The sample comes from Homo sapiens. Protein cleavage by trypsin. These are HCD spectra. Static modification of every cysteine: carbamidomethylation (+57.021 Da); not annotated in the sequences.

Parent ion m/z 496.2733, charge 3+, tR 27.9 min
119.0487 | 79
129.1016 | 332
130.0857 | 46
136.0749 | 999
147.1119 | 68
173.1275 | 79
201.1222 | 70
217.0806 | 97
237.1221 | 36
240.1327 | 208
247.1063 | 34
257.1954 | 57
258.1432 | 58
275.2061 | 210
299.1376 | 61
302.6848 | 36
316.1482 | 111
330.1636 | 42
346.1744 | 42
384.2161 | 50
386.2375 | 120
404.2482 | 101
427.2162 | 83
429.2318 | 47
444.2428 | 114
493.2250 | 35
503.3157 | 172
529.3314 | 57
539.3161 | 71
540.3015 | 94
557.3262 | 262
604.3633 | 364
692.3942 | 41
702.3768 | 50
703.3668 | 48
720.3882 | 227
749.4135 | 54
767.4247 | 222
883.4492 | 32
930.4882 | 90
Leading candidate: KSEVLYYTVEKK
How sure: 0.98
Precursor neutral mass: 1485.798 Da
Interpreted peaks:
129.1016,y1-H2O
130.0857,y1-NH3
136.0749,imm. Y
147.1119,y1
173.1275,internal TV-CO
201.1222,internal TV
217.0806,internal SE
240.1327,internal EK-H2O
257.1954,y2-H2O
258.1432,internal EK
275.2061,y2
302.6848,y5 2+
316.1482,internal SEV
330.1636,internal TVE
384.2161,y6 2+
386.2375,y3-H2O
404.2482,y3
427.2162,b4-NH3
429.2318,internal SEVL
444.2428,b4
493.2250,internal YTVE
503.3157,y4
529.3314,a5
539.3161,b5-H2O
540.3015,b5-NH3
557.3262,b5
604.3633,y5
692.3942,a6
702.3768,b6-H2O
703.3668,b6-NH3
720.3882,b6
749.4135,y6-H2O
767.4247,y6
883.4492,b7
930.4882,y7